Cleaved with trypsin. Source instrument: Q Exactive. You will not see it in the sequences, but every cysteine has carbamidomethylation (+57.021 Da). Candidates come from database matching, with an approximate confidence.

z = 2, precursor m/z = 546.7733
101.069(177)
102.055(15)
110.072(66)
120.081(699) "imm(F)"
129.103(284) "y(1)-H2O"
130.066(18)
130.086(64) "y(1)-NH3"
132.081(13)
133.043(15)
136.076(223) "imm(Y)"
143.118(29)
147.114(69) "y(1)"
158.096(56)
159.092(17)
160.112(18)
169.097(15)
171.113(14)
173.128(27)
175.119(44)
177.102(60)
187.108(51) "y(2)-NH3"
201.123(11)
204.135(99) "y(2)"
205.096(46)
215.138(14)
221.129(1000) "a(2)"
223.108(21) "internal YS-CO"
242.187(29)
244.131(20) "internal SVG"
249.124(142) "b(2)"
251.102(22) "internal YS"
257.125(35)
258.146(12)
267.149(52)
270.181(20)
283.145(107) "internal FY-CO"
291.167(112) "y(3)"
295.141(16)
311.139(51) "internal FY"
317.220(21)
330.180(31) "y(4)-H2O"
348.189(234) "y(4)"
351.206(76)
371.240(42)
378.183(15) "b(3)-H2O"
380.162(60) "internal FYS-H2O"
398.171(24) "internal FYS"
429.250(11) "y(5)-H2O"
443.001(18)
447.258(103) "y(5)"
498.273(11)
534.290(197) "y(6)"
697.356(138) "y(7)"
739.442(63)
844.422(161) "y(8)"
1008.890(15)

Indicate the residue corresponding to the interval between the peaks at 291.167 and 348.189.
Gap: 57.022 | Match: glycine (G) | Residue mass: 57.021

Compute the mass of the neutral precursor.
1091.532 Da, obtained as 2 × (m/z − 1.00728).

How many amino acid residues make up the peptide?
It contains 10 residues.

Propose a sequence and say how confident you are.
TFFYSVGSGK (0.99)

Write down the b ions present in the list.
b2.

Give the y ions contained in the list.
y1, y2, y3, y4, y5, y6, y7 and y8.